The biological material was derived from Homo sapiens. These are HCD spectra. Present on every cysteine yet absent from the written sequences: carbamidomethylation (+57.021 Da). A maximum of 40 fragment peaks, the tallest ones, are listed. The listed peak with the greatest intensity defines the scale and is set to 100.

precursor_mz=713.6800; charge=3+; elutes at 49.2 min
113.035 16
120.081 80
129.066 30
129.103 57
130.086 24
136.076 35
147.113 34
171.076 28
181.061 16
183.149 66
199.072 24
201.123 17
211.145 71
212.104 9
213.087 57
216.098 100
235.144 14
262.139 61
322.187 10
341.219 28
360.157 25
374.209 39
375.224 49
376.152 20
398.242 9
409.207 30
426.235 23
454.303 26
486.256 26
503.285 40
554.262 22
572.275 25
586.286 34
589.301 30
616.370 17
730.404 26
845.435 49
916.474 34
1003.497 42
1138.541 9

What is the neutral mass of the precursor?
2138.018 Da. Working: subtract the proton mass 1.00728 from the m/z, then multiply by 3.

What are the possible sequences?
TNPLYPDFSTSAN(deam)NIQIDK
Confidence in the match: 0.90
Other contenders: TNPLYPDFSTSANN(deam)IQIDK (prob. 0.05)
These differ only in where the modification sits.

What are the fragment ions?
147.113	y1 +K
262.139	y2 +D
375.224	y3 +I
503.285	y4 +Q
616.370	y5 +I
730.404	y6 +N
845.435	y7 +N(deam)
916.474	y8 +A
1003.497	y9 +S
216.098	b2 +TN
426.235	b4 +PL
589.301	b5 +Y
129.103	y1-H2O
130.086	y1-NH3
486.256	y4-NH3
199.072	b2-NH3
409.207	b4-NH3
572.275	b5-NH3
398.242	a4
183.149	int(PL-CO)
211.145	int(PL)
212.104	int(NP)
213.087	int(PD)
360.157	int(PDF)
374.209	int(PLY)
376.152	int(YPD)
586.286	int(PLYPD)
120.081	Imm-F
136.076	Imm-Y

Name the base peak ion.
The ion observed at m/z 216.098 is b2. It represents the first 2 residues (TN), charge 1+.

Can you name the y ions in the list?
y1, y2, y3, y4, y5, y6, y7, y8 and y9.